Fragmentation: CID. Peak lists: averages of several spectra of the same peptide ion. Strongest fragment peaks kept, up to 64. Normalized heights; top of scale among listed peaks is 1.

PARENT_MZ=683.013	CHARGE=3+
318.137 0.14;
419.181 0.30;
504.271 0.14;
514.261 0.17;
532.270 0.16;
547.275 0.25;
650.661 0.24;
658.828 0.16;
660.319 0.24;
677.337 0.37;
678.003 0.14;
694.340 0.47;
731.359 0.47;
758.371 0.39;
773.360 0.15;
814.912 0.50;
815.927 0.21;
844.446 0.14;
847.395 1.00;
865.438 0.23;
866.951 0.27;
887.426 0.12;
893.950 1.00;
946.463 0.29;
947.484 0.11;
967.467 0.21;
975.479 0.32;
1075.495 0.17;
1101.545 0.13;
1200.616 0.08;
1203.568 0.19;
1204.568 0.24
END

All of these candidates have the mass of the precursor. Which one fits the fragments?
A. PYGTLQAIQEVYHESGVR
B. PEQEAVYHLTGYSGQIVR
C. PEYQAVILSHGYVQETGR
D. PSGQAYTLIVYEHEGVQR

A fits best.

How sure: 99%
Explained peaks: 318.137 b3 | 419.181 b4 | 504.271 a5 | 514.261 b5-H2O | 532.270 b5 | 547.275 y5 | 650.661 y17 3+ | 658.828 y11 2+ | 660.319 b6 | 677.337 precursor-NH3 3+ | 694.340 y12 2+ | 731.359 b7 | 758.371 y13 2+ | 814.912 y14 2+ | 844.446 b8 | 847.395 y7 | 865.438 y15 2+ | 887.426 b16 2+ | 893.950 y16 2+ | 946.463 y8 | 975.479 y17 2+ | 1075.495 y9 | 1101.545 b10 | 1200.616 b11 | 1203.568 y10 | 1204.568 y10 iso1